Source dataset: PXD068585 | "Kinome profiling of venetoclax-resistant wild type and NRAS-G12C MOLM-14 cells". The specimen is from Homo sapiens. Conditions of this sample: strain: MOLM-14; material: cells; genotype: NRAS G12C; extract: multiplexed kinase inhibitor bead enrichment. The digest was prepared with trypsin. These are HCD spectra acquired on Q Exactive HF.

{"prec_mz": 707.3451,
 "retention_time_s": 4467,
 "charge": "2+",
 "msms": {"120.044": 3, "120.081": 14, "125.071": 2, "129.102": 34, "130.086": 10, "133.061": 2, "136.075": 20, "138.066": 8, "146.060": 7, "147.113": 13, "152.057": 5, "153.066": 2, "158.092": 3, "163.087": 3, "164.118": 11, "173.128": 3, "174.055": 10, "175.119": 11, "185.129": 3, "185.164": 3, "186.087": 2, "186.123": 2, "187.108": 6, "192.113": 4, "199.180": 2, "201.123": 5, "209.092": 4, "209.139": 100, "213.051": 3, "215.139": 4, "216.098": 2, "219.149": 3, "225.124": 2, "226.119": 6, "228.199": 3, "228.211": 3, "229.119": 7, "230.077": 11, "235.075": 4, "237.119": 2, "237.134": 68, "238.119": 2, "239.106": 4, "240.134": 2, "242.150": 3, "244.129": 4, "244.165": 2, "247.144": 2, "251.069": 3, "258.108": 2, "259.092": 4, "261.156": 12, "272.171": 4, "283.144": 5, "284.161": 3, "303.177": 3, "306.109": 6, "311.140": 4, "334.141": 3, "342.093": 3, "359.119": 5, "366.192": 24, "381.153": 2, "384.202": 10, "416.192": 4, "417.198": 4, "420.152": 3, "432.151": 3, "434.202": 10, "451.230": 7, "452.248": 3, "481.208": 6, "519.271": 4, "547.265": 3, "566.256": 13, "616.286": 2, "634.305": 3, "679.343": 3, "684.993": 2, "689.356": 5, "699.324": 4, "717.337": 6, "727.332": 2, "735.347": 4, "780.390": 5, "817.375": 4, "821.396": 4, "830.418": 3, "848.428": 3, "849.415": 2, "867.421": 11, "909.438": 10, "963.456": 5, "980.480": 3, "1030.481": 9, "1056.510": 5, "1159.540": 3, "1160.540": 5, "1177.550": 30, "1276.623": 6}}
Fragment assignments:
mz,ion
147.113,y1
261.156,y2
451.230,y3
566.256,y4
679.343,y5
780.390,y6
867.421,y7
1030.481,y8
1177.550,y9
1276.623,y10
237.134,b2
384.202,b3
547.265,b4
735.347,b6
848.428,b7
963.456,b8
129.102,y1-H2O
130.086,y1-NH3
244.129,y2-NH3
434.202,y3-NH3
849.415,y7-H2O
1159.540,y9-H2O
366.192,b3-H2O
616.286,b5-H2O
717.337,b6-H2O
830.418,b7-H2O
209.139,a2
519.271,a4
201.123,internal ID-CO
215.139,internal TI
219.149,internal VF-CO
229.119,internal ID
247.144,internal VF
283.144,internal FY-CO
306.109,internal DW(kyn)
311.140,internal FY
417.198,internal STID
420.152,internal DW(kyn)N
120.081,imm F
136.075,imm Y
Peptide candidates:
1. HVFYSTIDW(kyn)NK - 0.90
Modified residues: oxidation to kynurenine on W9 | Molecular formula: C66H92N16O19 | Monoisotopic mass: 1412.6725 Da | Bonds covered: 10 of 10 | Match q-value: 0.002 | Protein match: Ribosomal protein S6 kinase alpha-1 (RPS6KA1, Q15418) | Residues: 318-328 | Species: Homo sapiens | Precursor neutral mass: 1412.676 Da | Order taken from the database: none